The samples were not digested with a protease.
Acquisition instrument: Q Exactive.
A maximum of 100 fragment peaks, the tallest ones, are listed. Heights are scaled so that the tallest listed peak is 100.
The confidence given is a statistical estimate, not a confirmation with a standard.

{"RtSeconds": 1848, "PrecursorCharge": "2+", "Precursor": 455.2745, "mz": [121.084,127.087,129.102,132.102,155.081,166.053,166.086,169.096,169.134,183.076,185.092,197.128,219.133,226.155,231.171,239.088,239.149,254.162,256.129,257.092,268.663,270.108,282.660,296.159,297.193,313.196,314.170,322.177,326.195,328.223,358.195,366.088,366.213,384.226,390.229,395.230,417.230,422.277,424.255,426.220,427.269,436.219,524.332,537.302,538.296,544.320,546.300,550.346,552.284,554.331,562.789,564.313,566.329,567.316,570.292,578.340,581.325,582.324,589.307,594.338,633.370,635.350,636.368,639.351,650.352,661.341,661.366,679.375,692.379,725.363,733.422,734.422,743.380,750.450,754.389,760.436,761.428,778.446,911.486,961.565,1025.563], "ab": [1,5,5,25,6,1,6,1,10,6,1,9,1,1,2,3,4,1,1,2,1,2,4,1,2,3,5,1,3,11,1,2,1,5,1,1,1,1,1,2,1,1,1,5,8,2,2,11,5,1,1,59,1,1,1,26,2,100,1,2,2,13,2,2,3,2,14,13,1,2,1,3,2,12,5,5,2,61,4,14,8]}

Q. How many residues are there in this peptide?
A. A total of 9 residues.

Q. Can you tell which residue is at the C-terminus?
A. Residue: leucine or isoleucine (L/I).

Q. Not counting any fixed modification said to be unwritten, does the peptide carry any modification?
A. No modification to report.

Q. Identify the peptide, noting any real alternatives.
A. KPASPTPVI
Probability: 99%

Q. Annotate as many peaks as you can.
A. 132.102 is y(1) | 231.171 is y(2) | 328.223 is y(3) | 226.155 is b(2) | 297.193 is b(3) | 384.226 is b(4) | 582.324 is b(6) | 679.375 is b(7) | 778.446 is b(8) | 366.213 is b(4)-H2O | 564.313 is b(6)-H2O | 282.660 is b(6)-H2O^2 | 661.366 is b(7)-H2O | 760.436 is b(8)-H2O | 554.331 is a(6) | 750.450 is a(8) | 169.096 is internal PA | 169.134 is internal PV-CO | 185.092 is internal SP | 197.128 is internal PV | 256.129 is internal PAS | 296.159 is internal PTP | 395.230 is internal PTPV